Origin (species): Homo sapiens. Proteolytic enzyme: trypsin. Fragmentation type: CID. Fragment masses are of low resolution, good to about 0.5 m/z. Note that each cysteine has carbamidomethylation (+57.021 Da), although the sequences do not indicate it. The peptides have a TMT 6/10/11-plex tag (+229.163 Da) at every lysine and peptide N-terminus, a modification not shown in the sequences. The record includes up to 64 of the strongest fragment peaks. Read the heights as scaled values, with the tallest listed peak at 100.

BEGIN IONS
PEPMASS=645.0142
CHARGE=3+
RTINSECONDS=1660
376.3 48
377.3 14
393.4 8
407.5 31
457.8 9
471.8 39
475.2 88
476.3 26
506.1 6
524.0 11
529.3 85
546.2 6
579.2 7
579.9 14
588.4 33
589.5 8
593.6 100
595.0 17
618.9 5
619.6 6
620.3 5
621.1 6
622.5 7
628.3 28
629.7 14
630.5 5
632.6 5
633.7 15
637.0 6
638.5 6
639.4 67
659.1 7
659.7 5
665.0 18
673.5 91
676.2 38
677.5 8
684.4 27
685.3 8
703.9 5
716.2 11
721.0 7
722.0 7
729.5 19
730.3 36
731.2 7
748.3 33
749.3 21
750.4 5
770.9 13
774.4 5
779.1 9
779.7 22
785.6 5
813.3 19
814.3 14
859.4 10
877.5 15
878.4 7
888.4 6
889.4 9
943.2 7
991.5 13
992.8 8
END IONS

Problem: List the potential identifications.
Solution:
#1 EGLFHENECIVK, 99%

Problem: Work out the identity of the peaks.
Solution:
m/z 376.3: y1
m/z 377.3: y1 iso1
m/z 407.5: b5^2+
m/z 471.8: b6^2+
m/z 475.2: y2
m/z 476.3: y2 iso1
m/z 529.3: b3
m/z 588.4: y3
m/z 589.5: y3 iso1
m/z 593.6: b8^2+
m/z 629.7: y8^2+
m/z 673.5: b9^2+
m/z 676.2: b4
m/z 730.3: b10^2+ or y4-18
m/z 748.3: y4
m/z 749.3: y4 iso1
m/z 779.1: y11-18^2+ or b11^2+
m/z 813.3: b5
m/z 859.4: y5-18
m/z 877.5: y5
m/z 878.4: y5 iso1
m/z 991.5: y6

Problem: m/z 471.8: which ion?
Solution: It is b6^2+ at m/z 471.8: the first 6 residues (EGLFHE), charge 2+.

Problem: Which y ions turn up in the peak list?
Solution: y1, y2, y3, y4, y5, y6 and y8.

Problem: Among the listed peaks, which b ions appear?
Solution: b3, b4, b5, b6, b8 and b9.